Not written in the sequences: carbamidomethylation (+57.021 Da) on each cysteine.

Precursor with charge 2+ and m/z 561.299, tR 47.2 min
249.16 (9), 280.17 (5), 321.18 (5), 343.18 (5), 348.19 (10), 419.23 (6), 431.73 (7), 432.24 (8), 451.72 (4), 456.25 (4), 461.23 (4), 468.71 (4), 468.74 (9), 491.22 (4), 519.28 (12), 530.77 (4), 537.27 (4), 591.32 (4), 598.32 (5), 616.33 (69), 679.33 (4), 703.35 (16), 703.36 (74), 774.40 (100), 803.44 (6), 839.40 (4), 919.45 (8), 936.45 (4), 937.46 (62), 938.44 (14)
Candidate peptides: {"ALYASPSLGDK": "99%"}
Mods: none | Molecular formula: C50H80N12O17 | Explained intensity: 77% | Bonds covered: 7 of 10 | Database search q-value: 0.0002 | Observed mass: 1120.583 Da
Fragment matches: 343.18 y7-H2O++ | 348.19 b3 | 419.23 b4 | 432.24 y4 | 519.28 y5 | 598.32 y6-H2O | 616.33 y6 | 703.36 y7 | 774.40 y8 | 803.44 b8 | 919.45 y9-H2O | 937.46 y9

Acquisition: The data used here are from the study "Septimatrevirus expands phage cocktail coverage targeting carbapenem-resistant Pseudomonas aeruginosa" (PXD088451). Septimatrevirus and Pbunavirus phages were isolated and characterized for host range against carbapenem-resistant Pseudomonas aeruginosa, cytotoxicity and cocktail stability. Proteomics was used to characterize a purified phage preparation (virion proteins); a single run is deposited. Digest: trypsin. Which instrument? timsTOF HT.